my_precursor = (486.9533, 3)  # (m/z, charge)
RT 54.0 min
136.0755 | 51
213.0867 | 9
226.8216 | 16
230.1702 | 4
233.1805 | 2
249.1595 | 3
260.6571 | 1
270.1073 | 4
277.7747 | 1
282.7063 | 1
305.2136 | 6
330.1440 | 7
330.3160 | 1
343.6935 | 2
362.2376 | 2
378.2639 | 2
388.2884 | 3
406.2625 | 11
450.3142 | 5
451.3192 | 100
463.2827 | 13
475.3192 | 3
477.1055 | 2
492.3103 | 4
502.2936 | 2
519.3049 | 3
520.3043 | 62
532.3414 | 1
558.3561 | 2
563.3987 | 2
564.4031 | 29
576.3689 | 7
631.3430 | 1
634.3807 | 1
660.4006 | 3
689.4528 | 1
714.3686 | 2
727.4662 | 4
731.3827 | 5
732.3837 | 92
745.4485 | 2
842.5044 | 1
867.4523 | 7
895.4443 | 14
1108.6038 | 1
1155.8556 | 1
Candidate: [TMTpro]-TGGPDYLK[TMTpro] [0.99]
Mods: a TMTpro tag on the N-terminus and a TMTpro tag on K8 | Calculated mass: 1457.8375 Da | Matched intensity: 83% | Backbone bonds with an ion: 6 of 7 | Observed mass: 1457.838 Da | Order not fixed by the main ion series: P4-D5
What each peak is: 136.08: Imm-Y | 213.09: internal PD | 270.11: internal GPD | 282.71: y2²⁺ | 305.21: cleaved tag | 378.26: a1 | 406.26: b1 | 451.32: y1 | 463.28: b2 | 492.31: a3 | 502.29: b3-H2O | 520.30: b3 | 564.40: y2 | 714.37: b5-H2O | 727.47: y3 | 732.38: b5 | 867.45: a6 | 895.44: b6

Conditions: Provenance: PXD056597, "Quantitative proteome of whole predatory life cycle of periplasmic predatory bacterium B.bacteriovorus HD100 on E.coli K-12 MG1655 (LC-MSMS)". organism=Bdellovibrio bacteriovorus HD100. Conditions of this sample: strain: HD100 and K-12 MG1655; material: cell pellet; genotype: wild type; medium: Ca/HEPES buffer. Digestion of the proteins employed trypsin. Acquisition was done on Orbitrap Fusion Lumos.